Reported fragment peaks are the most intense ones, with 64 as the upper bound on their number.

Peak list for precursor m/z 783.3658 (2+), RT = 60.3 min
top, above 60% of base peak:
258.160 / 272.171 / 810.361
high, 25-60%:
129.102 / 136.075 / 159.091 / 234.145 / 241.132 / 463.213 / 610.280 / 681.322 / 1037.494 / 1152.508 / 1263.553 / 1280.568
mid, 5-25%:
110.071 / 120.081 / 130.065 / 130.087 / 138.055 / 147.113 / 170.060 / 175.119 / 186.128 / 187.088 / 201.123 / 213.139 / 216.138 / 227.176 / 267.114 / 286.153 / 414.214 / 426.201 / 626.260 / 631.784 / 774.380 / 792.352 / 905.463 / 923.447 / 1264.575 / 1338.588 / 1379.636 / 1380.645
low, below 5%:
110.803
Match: WVQDNIEAFGGDSK, probability 99%
Molecular formula: C69H100N18O24
Calculated mass: 1564.7158 Da
Precursor mass error: +0.8 ppm
Bonds covered: 11 of 13
Protein match: Carboxylic ester hydrolase (100120396, A0A7M7Q1B4)
Taxon: Nasonia vitripennis
Precursor neutral mass: 1564.717 Da
Fragment assignments:
120.081  imm(F)
129.102  y1-H2O
130.087  y1-NH3
147.113  y1
159.091  imm(W)
216.138  y2-H2O
234.145  y2
258.160  a2
286.153  b2
414.214  b3
463.213  y5
610.280  y6
626.260  b5-NH3
631.784  y12-H2O^2
681.322  y7
792.352  y8-H2O
810.361  y8
923.447  y9
1037.494  y10
1152.508  y11
1263.553  y12-NH3
1280.568  y12
1379.636  y13
1380.645  y13 isotope

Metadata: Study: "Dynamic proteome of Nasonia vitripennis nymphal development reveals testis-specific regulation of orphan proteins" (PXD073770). The sample was sourced from Nasonia vitripennis. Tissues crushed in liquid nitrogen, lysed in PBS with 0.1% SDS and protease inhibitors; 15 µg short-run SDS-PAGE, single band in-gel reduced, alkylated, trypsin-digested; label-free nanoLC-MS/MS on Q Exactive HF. Protein cleavage by trypsin. Instrument used: Q Exactive HF.